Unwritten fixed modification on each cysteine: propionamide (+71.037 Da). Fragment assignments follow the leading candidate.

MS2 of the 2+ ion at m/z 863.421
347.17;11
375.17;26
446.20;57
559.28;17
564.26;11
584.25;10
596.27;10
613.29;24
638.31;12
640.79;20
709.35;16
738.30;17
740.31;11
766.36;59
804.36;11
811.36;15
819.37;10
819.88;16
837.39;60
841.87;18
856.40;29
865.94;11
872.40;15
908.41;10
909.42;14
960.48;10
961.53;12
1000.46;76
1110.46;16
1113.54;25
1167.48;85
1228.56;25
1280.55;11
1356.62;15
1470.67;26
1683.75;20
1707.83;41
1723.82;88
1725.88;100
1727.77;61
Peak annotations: 596.27 -> b7-NH3, 613.29 -> b7, 709.35 -> y5, 766.36 -> y6, 819.37 -> y7-H2O, 837.39 -> y7, 872.40 -> b9-NH3, 960.48 -> b10, 1000.46 -> y8, 1113.54 -> y9, 1228.56 -> y10, 1356.62 -> y12, 1470.67 -> y13
Sequences that fit:
* AALNGADIYAGCCTLK (99%)
Modifications: only the fixed ones
Theoretical neutral mass: 1724.8226 Da
Bonds covered: 8 of 15
Organism: Homo sapiens
Precursor neutral mass: 1724.827 Da
Residues whose order the peaks leave open: A1-L3, G5-A6, C12-K16

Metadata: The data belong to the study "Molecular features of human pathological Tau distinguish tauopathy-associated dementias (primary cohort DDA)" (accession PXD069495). Sample organism: Homo sapiens. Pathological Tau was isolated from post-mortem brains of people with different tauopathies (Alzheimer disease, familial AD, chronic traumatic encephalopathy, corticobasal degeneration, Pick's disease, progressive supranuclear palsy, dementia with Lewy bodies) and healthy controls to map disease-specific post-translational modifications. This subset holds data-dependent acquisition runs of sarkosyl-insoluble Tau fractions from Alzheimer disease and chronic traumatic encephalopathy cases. Sample conditions: material: cerebral cortex; clinical group: chronic traumatic encephalopathy; extract: sarkosyl-insoluble fraction. Digest: trypsin. Measured on timsTOF Pro.